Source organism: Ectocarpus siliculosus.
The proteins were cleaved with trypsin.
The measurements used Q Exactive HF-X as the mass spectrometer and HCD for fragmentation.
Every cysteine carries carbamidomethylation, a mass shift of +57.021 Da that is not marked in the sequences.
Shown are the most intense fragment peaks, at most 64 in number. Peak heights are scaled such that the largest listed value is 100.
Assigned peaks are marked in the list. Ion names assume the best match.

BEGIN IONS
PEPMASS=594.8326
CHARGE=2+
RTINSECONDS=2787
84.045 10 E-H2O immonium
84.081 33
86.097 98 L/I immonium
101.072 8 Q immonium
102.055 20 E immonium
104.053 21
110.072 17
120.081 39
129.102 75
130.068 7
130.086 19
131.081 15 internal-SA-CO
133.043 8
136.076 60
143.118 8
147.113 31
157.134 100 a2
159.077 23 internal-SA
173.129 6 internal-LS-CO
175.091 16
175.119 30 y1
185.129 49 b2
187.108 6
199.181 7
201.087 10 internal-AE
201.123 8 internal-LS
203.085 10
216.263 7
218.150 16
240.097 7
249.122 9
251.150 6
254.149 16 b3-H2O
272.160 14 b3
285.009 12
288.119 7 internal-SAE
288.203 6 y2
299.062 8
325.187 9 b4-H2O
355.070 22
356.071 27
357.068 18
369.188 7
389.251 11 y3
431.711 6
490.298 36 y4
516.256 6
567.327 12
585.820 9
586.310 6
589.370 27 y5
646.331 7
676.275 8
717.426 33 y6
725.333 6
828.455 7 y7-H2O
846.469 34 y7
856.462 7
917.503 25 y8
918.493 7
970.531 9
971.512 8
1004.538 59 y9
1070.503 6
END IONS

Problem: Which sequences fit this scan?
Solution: ALSAEQVTTLR [almost certain]